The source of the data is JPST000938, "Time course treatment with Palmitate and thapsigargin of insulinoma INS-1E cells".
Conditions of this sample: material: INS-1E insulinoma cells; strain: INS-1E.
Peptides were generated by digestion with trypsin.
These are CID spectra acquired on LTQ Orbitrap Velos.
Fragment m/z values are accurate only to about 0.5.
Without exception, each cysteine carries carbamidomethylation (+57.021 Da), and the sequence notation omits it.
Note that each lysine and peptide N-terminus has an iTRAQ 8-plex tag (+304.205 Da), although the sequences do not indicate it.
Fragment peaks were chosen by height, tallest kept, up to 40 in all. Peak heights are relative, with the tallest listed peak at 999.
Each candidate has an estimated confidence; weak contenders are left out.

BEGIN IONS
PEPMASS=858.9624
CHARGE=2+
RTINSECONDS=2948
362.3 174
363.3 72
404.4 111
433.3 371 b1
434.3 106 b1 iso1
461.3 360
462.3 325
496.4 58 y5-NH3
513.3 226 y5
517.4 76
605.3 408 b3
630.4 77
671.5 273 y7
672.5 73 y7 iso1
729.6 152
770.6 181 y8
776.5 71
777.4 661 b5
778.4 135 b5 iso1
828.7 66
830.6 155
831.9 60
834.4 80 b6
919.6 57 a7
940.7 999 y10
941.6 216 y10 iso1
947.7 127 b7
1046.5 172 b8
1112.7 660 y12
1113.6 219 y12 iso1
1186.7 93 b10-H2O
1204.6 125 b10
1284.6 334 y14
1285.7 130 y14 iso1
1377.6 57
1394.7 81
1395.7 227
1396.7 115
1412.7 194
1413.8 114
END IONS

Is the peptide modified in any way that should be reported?
No, none to report.

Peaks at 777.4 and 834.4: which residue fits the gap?
Gap 57.0: glycine (G), residue mass 57.0.

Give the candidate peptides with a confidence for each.
#1 QGDGDGLVGTPGLAR, probability 99%

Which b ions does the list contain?
b1, b3, b5, b6, b7, b8 and b10.

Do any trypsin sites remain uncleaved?
The peptide contains none.

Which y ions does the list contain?
y5, y7, y8, y10, y12 and y14.